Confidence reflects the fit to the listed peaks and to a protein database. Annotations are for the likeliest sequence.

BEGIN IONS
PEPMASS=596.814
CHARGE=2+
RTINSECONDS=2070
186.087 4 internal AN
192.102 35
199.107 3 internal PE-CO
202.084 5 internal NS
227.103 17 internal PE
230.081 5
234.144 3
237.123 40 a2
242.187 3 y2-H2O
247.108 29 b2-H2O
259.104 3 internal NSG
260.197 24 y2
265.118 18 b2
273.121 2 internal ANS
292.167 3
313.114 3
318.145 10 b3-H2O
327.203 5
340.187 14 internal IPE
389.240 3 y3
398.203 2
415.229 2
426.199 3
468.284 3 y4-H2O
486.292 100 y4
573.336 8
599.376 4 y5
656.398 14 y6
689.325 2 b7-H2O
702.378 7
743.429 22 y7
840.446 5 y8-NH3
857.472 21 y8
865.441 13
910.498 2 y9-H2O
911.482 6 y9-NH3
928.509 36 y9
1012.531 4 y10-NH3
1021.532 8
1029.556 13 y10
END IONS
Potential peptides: {"YTANSGIPELK": 0.99}
PTMs: none; Molecular formula: C53H85N13O18; Calculated monoisotopic mass: 1191.6136 Da; Share of listed intensity explained: 81%; Bond coverage: 9 of 10; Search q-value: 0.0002; Protein: Aspartate/prephenate aminotransferase (CT0966, Q8KDS8); Organism: Chlorobaculum tepidum; Residues the ladder does not order: L10-K11

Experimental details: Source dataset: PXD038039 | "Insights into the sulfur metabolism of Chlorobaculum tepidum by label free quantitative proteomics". The biological material was derived from Chlorobaculum tepidum TLS. The protease here was trypsin. MS2 fragmentation method: HCD.